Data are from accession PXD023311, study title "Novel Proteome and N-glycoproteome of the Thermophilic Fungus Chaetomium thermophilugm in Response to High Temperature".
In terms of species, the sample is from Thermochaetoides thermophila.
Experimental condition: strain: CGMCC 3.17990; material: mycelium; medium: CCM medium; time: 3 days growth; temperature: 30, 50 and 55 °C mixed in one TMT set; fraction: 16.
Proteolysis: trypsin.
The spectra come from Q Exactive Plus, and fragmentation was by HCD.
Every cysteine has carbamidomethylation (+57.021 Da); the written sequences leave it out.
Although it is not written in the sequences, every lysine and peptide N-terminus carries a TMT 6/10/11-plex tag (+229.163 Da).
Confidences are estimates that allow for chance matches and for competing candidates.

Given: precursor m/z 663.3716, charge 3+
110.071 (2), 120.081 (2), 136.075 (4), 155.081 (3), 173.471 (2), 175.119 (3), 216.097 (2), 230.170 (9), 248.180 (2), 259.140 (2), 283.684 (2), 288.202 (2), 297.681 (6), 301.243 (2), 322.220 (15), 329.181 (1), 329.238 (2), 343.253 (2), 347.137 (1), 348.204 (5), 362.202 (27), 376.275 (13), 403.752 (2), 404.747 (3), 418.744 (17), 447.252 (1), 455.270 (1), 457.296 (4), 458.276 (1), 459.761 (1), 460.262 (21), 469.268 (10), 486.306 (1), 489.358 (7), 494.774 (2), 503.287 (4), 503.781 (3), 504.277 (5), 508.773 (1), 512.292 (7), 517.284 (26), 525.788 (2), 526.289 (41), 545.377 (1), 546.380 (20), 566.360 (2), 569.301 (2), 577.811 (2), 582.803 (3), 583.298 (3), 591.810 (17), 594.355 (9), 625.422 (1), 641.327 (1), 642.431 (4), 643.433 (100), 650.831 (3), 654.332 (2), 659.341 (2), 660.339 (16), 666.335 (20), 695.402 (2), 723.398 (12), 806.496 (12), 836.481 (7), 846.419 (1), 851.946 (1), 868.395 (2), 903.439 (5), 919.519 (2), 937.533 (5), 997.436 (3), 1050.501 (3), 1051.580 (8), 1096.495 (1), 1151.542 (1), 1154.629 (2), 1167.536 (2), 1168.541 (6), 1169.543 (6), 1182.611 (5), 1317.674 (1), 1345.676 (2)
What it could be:
1. LNHELTNMYPGLK, probability 99%
Formula: C84[13C]8H148N20[15N]2O24S
Calculated mass: 1987.0967 Da
Bonds covered: 12 of 12
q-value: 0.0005
From protein: Actin-related protein 4 (CTHT_0055020, G0SBW4)
Residues: 404-416
Species: Chaetomium thermophilum
Precursor neutral mass: 1987.093 Da
Residues whose order the peaks leave open: none
Fragment ions: 110.071 is Imm-H; 136.075 is Imm-Y; 155.081 is internal-PG; 216.097 is internal-TN; 230.170 is intact tag; 297.681 is b(3)++; 322.220 is y(4)++; 329.181 is internal-LTN; 343.253 is b(1)+; 347.137 is internal-TNM; 362.202 is b(4)++; 376.275 is y(1)+; 403.752 is y(5)++; 418.744 is b(5)++; 457.296 is b(2)+; 460.262 is b(6)-H2O++; 469.268 is b(6)++; 489.358 is y(2)+; 517.284 is b(7)-H2O++; 526.289 is b(7)++; 546.380 is y(3)+; 566.360 is a(3)+; 582.803 is b(8)-H2O++; 583.298 is b(8)-NH3++; 591.810 is b(8)++; 594.355 is b(3)+; 625.422 is y(4)-H2O+; 643.433 is y(4)+; 695.402 is a(4)+; 723.398 is b(4)+; 806.496 is y(5)+; 836.481 is b(5)+; 919.519 is b(6)-H2O+; 937.533 is b(6)+; 1051.580 is b(7)+; 1182.611 is b(8)+; 1317.674 is a(9)+; 1345.676 is b(9)+
Further peaks fit a co-eluting peptide: VESDWGFTR (2+), giving 175.119 is y(1)+; 660.339 is b(4)+; 666.335 is y(5)+; 846.419 is b(5)+; 868.395 is y(7)+; 903.439 is b(6)+; 997.436 is y(8)+; 1050.501 is b(7)+